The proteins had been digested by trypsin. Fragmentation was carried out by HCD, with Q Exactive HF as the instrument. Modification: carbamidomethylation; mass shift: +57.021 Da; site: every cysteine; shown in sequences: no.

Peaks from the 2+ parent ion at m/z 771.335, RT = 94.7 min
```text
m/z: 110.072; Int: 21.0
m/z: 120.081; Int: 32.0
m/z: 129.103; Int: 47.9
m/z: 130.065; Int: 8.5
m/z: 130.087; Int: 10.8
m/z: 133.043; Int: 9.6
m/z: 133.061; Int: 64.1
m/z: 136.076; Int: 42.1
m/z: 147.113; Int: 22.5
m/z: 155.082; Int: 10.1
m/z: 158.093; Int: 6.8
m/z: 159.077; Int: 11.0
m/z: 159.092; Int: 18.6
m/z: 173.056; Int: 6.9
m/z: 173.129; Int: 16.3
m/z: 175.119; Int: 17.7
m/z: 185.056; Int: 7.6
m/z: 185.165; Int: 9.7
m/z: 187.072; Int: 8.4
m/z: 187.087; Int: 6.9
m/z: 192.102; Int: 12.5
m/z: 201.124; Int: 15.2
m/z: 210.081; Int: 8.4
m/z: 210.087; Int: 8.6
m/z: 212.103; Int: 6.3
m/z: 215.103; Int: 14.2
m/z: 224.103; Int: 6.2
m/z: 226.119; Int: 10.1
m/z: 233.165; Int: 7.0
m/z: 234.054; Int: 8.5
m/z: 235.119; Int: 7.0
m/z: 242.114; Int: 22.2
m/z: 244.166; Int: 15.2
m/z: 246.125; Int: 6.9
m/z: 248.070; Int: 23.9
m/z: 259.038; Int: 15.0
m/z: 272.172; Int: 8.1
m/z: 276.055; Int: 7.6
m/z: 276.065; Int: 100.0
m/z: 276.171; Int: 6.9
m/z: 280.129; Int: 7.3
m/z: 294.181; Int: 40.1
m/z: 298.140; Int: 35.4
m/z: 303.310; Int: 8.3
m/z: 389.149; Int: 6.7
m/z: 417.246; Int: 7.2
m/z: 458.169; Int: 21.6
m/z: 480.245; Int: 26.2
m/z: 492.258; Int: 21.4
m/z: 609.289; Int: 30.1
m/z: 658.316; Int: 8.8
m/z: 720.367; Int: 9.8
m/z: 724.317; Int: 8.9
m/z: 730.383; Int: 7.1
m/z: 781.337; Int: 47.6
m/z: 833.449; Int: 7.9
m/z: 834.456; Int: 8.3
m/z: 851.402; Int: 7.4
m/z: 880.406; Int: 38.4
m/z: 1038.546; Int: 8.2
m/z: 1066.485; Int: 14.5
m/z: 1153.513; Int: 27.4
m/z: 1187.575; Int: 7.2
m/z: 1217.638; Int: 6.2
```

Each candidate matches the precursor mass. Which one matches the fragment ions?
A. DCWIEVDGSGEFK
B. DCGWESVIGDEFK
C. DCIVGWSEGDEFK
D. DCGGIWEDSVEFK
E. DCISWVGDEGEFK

E

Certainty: 0.99
Ions assigned:
imm(F) 120.081
y1-H2O 129.103
y1-NH3 130.087
imm(C(cam)) 133.043
y1 147.113
internal EG-CO 159.077
imm(W) 159.092
internal GD 173.056
internal IS-CO 173.129
internal EG 187.072
internal IS 201.124
a2 248.070
b2 276.065
y2-H2O 276.171
y2 294.181
b3 389.149
b4-H2O 458.169
y4 480.245
y5 609.289
y6 724.317
y7 781.337
y8 880.406
y9 1066.485
y10 1153.513